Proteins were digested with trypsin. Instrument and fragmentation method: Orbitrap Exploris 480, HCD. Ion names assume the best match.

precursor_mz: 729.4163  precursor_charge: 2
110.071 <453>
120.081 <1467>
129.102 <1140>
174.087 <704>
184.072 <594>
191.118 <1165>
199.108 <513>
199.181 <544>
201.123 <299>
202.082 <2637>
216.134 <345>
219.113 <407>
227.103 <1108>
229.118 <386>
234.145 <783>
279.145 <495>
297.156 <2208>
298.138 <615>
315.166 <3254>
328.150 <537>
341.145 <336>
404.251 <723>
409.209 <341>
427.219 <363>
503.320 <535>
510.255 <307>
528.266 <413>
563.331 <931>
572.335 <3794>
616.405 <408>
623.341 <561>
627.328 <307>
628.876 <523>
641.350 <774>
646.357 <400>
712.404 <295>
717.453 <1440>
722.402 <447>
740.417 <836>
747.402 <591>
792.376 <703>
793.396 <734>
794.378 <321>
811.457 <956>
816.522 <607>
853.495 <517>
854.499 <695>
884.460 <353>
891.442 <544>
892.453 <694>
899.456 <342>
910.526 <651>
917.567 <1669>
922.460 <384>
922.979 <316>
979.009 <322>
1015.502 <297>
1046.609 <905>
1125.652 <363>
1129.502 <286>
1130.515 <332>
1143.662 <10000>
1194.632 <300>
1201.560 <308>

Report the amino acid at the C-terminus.
The residue is lysine (K).

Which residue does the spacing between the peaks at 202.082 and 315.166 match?
The spacing of 113.084 matches leucine or isoleucine (L/I), whose residue mass is 113.084.

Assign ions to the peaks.
234.145,y2 +SK
404.251,y4 +AV
503.320,y5 +V
616.405,y6 +L
717.453,y7 +T
816.522,y8 +V
917.567,y9 +T
1046.609,y10 +E
1143.662,y11 +P
572.335,y11++
628.876,y12++ +L
202.082,b2 +NS
315.166,b3 +L
129.102,y1-H2O
216.134,y2-H2O
1125.652,y11-H2O
563.331,y11-H2O++
184.072,b2-H2O
297.156,b3-H2O
298.138,b3-NH3
174.087,a2
199.108,int(PE-CO)
201.123,int(SL)
227.103,int(PE)
328.150,int(PET)
427.219,int(SLPE)
528.266,int(PETVT)
641.350,int(PETVTL)

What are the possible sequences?
NSLPETVTLVAVSK
Match probability: 0.99
Competing matches: none
Probable co-eluting peptide: AFGTEIANHQAIAFKLADMHTSIEAAR (4+, m/z 729.12): b2 219.113, y6 646.357, y7 747.402, y8 884.460, y9 1015.502, y11 1201.560